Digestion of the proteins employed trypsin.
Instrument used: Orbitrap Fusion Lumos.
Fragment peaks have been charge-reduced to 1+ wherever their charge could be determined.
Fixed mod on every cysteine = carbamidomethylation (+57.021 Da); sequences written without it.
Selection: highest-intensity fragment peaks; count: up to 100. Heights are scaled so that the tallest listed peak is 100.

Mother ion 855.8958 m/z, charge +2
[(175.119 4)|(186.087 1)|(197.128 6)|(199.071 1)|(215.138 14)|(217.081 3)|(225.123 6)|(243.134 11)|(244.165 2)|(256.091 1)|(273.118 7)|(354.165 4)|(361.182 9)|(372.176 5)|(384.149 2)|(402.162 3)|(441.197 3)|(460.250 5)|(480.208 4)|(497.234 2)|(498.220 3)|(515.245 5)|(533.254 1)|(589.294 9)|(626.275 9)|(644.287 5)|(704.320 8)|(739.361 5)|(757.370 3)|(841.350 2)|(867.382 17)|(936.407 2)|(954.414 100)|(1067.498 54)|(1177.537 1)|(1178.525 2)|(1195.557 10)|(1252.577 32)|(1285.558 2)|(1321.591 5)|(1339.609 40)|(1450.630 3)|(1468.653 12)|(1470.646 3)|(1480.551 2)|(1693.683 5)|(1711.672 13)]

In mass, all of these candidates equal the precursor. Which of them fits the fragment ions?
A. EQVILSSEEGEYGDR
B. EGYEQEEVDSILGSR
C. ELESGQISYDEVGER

Candidate C.

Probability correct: 99%
Annotated peaks:
| m/z | ion |
|---|---|
| 175.119 | y1 |
| 361.182 | y3 |
| 460.250 | y4 |
| 589.294 | y5 |
| 704.320 | y6 |
| 867.382 | y7 |
| 954.414 | y8 |
| 1067.498 | y9 |
| 1195.557 | y10 |
| 1252.577 | y11 |
| 1339.609 | y12 |
| 1468.653 | y13 |
| 243.134 | b2 |
| 372.176 | b3 |
| 644.287 | b6 |
| 757.370 | b7 |
| 936.407 | y8-H2O |
| 1177.537 | y10-H2O |
| 1178.525 | y10-NH3 |
| 1321.591 | y12-H2O |
| 1450.630 | y13-H2O |
| 225.123 | b2-H2O |
| 354.165 | b3-H2O |
| 441.197 | b4-H2O |
| 498.220 | b5-H2O |
| 626.275 | b6-H2O |
| 739.361 | b7-H2O |
| 215.138 | a2 |
| 186.087 | internal-GQ |
| 199.071 | internal-ES-H2O |
| 217.081 | internal-ES |
| 273.118 | internal-SGQ |
| 402.162 | internal-ESGQ |